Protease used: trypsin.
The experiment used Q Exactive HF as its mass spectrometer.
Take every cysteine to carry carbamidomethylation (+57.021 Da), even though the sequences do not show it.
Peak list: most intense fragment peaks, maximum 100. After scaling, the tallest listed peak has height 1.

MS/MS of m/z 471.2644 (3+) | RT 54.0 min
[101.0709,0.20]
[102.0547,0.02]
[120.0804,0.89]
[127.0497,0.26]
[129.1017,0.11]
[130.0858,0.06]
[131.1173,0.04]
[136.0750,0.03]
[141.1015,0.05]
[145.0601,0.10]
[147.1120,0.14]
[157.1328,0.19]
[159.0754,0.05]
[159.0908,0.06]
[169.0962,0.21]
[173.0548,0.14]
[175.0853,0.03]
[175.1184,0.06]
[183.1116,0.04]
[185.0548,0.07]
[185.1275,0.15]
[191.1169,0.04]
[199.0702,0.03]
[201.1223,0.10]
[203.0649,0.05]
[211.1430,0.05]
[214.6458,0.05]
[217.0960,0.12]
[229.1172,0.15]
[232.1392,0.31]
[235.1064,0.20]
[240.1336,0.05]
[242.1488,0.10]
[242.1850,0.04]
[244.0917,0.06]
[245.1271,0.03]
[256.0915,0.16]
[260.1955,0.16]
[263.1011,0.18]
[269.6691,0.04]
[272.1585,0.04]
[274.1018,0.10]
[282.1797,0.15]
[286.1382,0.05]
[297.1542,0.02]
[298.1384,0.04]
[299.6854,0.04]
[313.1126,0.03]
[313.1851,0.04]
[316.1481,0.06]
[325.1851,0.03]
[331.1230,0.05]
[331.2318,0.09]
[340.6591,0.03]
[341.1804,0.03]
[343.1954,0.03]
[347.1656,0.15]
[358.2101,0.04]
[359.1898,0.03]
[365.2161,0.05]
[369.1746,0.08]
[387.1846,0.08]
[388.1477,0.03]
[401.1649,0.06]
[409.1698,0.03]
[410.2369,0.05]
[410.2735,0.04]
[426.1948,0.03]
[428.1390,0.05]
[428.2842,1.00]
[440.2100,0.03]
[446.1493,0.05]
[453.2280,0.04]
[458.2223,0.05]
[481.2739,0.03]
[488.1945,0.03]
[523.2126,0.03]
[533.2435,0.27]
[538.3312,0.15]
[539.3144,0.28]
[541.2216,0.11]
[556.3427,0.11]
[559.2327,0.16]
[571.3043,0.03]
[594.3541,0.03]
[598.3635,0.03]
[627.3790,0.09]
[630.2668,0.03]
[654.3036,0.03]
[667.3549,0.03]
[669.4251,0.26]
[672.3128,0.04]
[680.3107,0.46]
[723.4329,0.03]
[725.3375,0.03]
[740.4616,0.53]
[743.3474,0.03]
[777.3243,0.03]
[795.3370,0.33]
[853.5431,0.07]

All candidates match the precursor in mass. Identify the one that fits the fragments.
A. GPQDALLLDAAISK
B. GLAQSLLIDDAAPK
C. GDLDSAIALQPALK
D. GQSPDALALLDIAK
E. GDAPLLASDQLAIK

C; GDLDSAIALQPALK. Matches among the b and y ions: 1 for A, 2 for B, 16 for C, 2 for D and 5 for E.

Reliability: 0.99
Ions assigned: 101.0709 = imm(Q); 129.1017 = y1-H2O; 130.0858 = y1-NH3; 145.0601 = a2; 147.1120 = y1; 173.0548 = b2; 214.6458 = y4^2+; 242.1850 = y2-H2O; 256.0915 = int DSA-H2O; 260.1955 = y2; 272.1585 = int SAI; 274.1018 = int DSA; 282.1797 = int PAL; 286.1382 = b3; 297.1542 = int QPA; 298.1384 = int LDS-H2O; 313.1851 = int ALQ; 316.1481 = int LDS; 331.2318 = y3; 343.1954 = int SAIA; 387.1846 = int LDSA; 401.1649 = b4; 410.2369 = int ALQP; 410.2735 = y4-H2O; 428.2842 = y4; 488.1945 = b5; 539.3144 = y5-NH3; 541.2216 = b6-H2O; 556.3427 = y5; 559.2327 = b6; 654.3036 = b7-H2O; 669.4251 = y6; 672.3128 = b7; 723.4329 = y7-NH3; 725.3375 = b8-H2O; 740.4616 = y7; 743.3474 = b8; 853.5431 = y8